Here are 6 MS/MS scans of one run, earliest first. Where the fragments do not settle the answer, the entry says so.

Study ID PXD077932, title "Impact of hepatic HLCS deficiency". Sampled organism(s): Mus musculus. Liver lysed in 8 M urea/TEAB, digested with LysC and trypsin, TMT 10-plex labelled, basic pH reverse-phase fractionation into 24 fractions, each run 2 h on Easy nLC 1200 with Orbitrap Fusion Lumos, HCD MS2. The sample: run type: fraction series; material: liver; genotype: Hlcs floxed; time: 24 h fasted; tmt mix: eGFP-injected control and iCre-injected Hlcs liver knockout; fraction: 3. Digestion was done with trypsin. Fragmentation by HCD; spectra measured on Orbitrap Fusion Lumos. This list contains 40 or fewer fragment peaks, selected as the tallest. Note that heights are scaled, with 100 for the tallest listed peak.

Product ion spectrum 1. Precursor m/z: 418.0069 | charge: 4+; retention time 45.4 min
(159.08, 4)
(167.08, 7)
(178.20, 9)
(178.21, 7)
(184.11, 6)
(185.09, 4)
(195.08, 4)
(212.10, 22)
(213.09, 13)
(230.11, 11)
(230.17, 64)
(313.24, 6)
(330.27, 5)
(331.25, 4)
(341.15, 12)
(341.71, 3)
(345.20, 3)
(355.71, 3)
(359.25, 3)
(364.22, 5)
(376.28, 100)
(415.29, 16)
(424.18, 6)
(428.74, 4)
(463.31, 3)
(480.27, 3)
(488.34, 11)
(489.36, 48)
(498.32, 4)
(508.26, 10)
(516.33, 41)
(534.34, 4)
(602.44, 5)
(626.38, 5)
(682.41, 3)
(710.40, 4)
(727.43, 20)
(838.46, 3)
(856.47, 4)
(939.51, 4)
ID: TGK[+229.1629]PNPDQLLK[+229.1629]
Confidence in the match: almost certain, 99%
Could also be: none
PTMs: a TMT 6/10/11-plex tag on K3 and a TMT 6/10/11-plex tag on K11
Monoisotopic mass: 1667.9976 Da
Precursor mass error: +0.5 ppm
Matched intensity: 81%
Measured neutral mass: 1667.998 Da
Interpreted peaks: 159.08 [b2], 184.11 [PN-CO internal], 185.09 [PD-CO internal], 212.10 [PN internal], 213.09 [PD internal], 230.17 [tag ion], 341.15 [PDQ internal], 355.71 [b5-NH3++], 359.25 [y1-NH3], 364.22 [b5++], 376.28 [y1], 415.29 [GK[+229.1629] internal], 424.18 [PNPD internal], 488.34 [a3], 489.36 [y2], 498.32 [b3-H2O], 516.33 [b3], 602.44 [y3], 626.38 [GK[+229.1629]PN internal], 710.40 [b5-NH3], 727.43 [b5], 939.51 [b7]

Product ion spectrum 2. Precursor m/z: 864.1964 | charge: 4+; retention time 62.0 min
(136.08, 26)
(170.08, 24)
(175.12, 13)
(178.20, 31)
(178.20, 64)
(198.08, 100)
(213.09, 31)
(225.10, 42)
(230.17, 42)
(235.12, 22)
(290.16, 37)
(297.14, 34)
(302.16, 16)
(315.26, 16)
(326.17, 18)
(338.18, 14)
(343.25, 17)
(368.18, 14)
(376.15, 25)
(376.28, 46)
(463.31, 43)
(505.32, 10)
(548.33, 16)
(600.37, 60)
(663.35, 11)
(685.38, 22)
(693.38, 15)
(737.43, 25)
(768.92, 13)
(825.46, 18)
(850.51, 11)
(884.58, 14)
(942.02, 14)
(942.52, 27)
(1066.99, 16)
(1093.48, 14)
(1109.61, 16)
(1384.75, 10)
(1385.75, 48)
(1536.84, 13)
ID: HSLPDLPYDYGALEPHINAQIMQLHHSK[+229.1629]
Confidence in the match: highly likely, 90%
Could also be: none
PTMs: a TMT 6/10/11-plex tag on K28
Monoisotopic mass: 3452.7502 Da
Precursor mass error: +1.8 ppm
Matched intensity: 40%
Measured neutral mass: 3452.756 Da
Interpreted peaks: 136.08 [imm(Y)], 225.10 [b2], 230.17 [tag ion], 326.17 [LPD internal], 338.18 [b3], 376.15 [PYD internal], 376.28 [y1], 463.31 [y2], 600.37 [y3], 663.35 [b6], 737.43 [y4], 850.51 [y5], 942.02 [y14++], 942.52 [y14++ isotope], 1109.61 [y7]

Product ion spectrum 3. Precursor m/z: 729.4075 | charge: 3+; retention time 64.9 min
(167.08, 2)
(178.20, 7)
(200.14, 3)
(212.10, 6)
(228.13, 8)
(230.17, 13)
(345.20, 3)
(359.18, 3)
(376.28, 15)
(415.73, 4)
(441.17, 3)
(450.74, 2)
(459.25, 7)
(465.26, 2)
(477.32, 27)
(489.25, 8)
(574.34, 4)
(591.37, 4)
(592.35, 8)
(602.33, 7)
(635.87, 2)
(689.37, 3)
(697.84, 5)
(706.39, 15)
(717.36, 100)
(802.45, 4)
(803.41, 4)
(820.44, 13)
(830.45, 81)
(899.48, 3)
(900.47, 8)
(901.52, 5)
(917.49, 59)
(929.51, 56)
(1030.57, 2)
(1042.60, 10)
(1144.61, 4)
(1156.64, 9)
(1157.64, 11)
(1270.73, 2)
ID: [+229.1629]-DGSIDLVINLPNNN[+0.9840]TK[+229.1629]
Confidence in the match: about even, 60%
Could also be: [+229.1629]-DGSIDLVINLPNN[+0.9840]NTK[+229.1629] - less likely, 35%
The site of the modification is ambiguous.
Measured neutral mass: 2185.201 Da
Interpreted peaks, assuming the first: 200.14 [IN-CO internal], 212.10 [PN internal], 228.13 [IN internal], 230.17 [tag ion], 345.20 [b1], 376.28 [y1], 441.17 [PNNN[+0.9840] internal], 450.74 [y6-NH3++], 459.25 [y6++], 477.32 [y2], 489.25 [b3], 574.34 [y3-H2O], 592.35 [y3], 602.33 [b4], 689.37 [y4-NH3], 706.39 [y4], 717.36 [b5], 802.45 [a6], 803.41 [y5-NH3], 820.44 [y5], 830.45 [b6], 899.48 [y6-H2O], 900.47 [y6-NH3], 901.52 [a7], 917.49 [y6], 929.51 [b7], 1030.57 [y7], 1042.60 [b8], 1144.61 [y8], 1156.64 [b9], 1157.64 [b9 isotope]

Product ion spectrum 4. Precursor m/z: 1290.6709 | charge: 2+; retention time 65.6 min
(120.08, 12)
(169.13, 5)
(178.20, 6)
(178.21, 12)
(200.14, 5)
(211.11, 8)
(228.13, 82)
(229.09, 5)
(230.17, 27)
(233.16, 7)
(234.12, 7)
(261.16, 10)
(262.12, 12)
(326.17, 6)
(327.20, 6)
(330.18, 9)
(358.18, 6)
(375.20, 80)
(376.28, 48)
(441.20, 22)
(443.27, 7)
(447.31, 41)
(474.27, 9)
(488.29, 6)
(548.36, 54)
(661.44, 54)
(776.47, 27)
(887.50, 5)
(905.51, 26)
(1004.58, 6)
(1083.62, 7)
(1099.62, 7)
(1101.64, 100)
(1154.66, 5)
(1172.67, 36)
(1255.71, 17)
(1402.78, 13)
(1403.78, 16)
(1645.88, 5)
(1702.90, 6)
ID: INFLVNNGGGQFM[+15.9949]APVEDITAK[+229.1629]
Confidence in the match: almost certain, 99%
Could also be: none
PTMs: oxidation on M13 and a TMT 6/10/11-plex tag on K22
Monoisotopic mass: 2579.3257 Da
Precursor mass error: +0.6 ppm
Matched intensity: 93%
Measured neutral mass: 2579.327 Da
Interpreted peaks: 120.08 [imm(F)], 200.14 [a2], 211.11 [b2-NH3], 228.13 [b2], 229.09 [NN internal], 230.17 [tag ion], 233.16 [FL-CO internal], 234.12 [NF-CO internal], 261.16 [FL internal], 262.12 [NF internal], 326.17 [PVE internal], 327.20 [LVN internal], 358.18 [b3-NH3], 375.20 [b3], 376.28 [y1], 441.20 [PVED internal], 447.31 [y2], 474.27 [NFLV internal], 488.29 [b4], 548.36 [y3], 661.44 [y4], 776.47 [y5], 887.50 [y6-H2O], 905.51 [y6], 1004.58 [y7], 1083.62 [y8-H2O], 1101.64 [y8], 1154.66 [y9-H2O], 1172.67 [y9], 1255.71 [y10-CH4SO], 1402.78 [y11-CH4SO], 1403.78 [y11-CH4SO isotope]

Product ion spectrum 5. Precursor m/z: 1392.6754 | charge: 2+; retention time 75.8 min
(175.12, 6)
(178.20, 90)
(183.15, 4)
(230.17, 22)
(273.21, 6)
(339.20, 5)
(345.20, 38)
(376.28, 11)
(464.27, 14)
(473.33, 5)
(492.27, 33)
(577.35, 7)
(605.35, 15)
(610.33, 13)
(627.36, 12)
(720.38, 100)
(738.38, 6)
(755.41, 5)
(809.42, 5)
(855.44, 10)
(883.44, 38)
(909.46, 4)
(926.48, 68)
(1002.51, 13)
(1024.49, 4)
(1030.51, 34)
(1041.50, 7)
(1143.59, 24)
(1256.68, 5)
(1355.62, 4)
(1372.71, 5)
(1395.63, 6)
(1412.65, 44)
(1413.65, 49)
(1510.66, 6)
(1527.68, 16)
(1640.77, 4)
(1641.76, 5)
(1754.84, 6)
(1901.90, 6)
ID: [+229.1629]-DFIDYFLIN[+0.9840]GGQEDGNQPLQNR selected as M+1
Confidence in the match: highly likely, 90%
Could also be: none
PTMs: a TMT 6/10/11-plex tag on the N-terminus and deamidation on N9
Monoisotopic mass: 2782.3401 Da
Matched intensity: 82%
Measured neutral mass: 2783.336 Da (M+1 peak)
Interpreted peaks: 175.12 [y1], 230.17 [tag ion], 339.20 [QPL internal], 345.20 [b1], 464.27 [a2], 492.27 [b2], 577.35 [a3], 605.35 [b3], 610.33 [y5-NH3], 627.36 [y5], 720.38 [b4], 738.38 [y6-NH3], 755.41 [y6], 855.44 [a5], 883.44 [b5], 909.46 [y8-NH3], 926.48 [y8], 1002.51 [a6], 1024.49 [y9-NH3], 1030.51 [b6], 1041.50 [y9], 1143.59 [b7], 1256.68 [b8], 1355.62 [y12], 1395.63 [y13-NH3], 1412.65 [y13], 1413.65 [y13 isotope], 1510.66 [y14-NH3], 1527.68 [y14], 1640.77 [y15], 1641.76 [y15 isotope]

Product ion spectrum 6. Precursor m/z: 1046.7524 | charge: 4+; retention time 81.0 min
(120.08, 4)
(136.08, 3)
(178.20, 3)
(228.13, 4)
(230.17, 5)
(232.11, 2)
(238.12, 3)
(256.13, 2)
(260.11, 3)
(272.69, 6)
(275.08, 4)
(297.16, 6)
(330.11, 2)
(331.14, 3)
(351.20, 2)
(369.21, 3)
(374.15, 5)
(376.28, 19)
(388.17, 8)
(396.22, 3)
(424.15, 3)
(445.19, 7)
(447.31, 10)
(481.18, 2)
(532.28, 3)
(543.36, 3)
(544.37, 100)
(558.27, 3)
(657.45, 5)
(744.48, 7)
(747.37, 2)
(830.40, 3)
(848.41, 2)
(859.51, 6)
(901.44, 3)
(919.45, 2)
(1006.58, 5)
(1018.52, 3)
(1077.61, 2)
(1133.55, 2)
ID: INC[+57.0215]VAPGTIYSQTAVDNYGEMGQTLFEM[+15.9949]AFDSIPAK[+229.1629]
Confidence in the match: about even, 40%
Could also be: INC[+57.0215]VAPGTIYSQTAVDNYGEM[+15.9949]GQTLFEMAFDSIPAK[+229.1629] - less likely, 30%; INC[+57.0215]VAP[+15.9949]GTIYSQTAVDNYGEMGQTLFEMAFDSIPAK[+229.1629] - less likely, 15%
The site of the modification is ambiguous.
Measured neutral mass: 4182.980 Da
Interpreted peaks, assuming the first: 120.08 [imm(F)], 136.08 [imm(Y)], 228.13 [b2], 230.17 [tag ion], 232.11 [C[+57.0215]V-CO internal], 238.12 [PGT-H2O internal], 256.13 [PGT internal], 260.11 [C[+57.0215]V internal], 272.69 [y3++], 275.08 [NC[+57.0215] internal], 331.14 [C[+57.0215]VA internal], 369.21 [PGTI internal], 374.15 [NC[+57.0215]V internal], 376.28 [y1], 388.17 [b3], 424.15 [FEM[+15.9949] internal], 445.19 [NC[+57.0215]VA internal], 447.31 [y2], 481.18 [YGEM internal], 532.28 [PGTIY internal], 544.37 [y3], 558.27 [b5], 657.45 [y4], 744.48 [y5], 859.51 [y6], 1006.58 [y7], 1077.61 [y8]